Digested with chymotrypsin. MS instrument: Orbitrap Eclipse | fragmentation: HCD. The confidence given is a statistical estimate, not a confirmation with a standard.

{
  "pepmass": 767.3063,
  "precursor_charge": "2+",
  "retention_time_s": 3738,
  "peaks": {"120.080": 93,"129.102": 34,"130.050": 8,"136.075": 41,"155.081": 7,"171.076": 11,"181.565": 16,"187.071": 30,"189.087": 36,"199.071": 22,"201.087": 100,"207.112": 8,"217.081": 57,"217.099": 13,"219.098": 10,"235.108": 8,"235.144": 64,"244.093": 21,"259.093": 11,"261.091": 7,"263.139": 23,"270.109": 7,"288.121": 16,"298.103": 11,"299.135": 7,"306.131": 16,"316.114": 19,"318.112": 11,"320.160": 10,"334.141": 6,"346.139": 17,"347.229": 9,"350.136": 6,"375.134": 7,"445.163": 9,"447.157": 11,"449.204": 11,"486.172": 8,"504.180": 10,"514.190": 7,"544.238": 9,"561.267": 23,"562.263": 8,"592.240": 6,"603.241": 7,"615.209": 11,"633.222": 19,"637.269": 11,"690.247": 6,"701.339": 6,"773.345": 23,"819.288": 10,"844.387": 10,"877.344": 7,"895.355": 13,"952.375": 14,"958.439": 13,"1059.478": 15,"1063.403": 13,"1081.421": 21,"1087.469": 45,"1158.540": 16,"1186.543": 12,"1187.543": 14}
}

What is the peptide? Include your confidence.
YVGEGMEEGEFSEA [very strong]

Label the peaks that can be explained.
120.080 immonium F, 136.075 immonium Y, 187.071 int. GE, 189.087 int. SE-CO, 199.071 int. SE-H2O, 201.087 y2-H2O, 207.112 int. FS-CO, 217.081 int. SE, 217.099 int. FS-H2O, 219.098 y2, 235.108 int. FS, 235.144 a2, 244.093 int. GEG, 259.093 int. EE, 261.091 int. ME, 263.139 b2, 288.121 y3-H2O, 298.103 int. EEG-H2O, 306.131 y3, 316.114 int. EEG, 318.112 int. EGM, 320.160 b3, 334.141 int. GEF, 375.134 int. GEGM, 447.157 int. EGME, 449.204 b4, 637.269 b6, 877.344 b8-H2O, 895.355 b8, 952.375 b9, 1063.403 b10-H2O, 1081.421 b10

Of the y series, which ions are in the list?
y2 and y3.

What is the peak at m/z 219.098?
Assignment for m/z 219.098: y2, i.e. the last 2 residues (EA), charge 1+.

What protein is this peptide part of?
Tubulin alpha-1A chain (TUBA1A, Q71U36), residues 408 to 421; number of other genes with the same peptide: 6.

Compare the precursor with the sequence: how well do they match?
m/z (calc) = 767.3061; error = +0.2 ppm.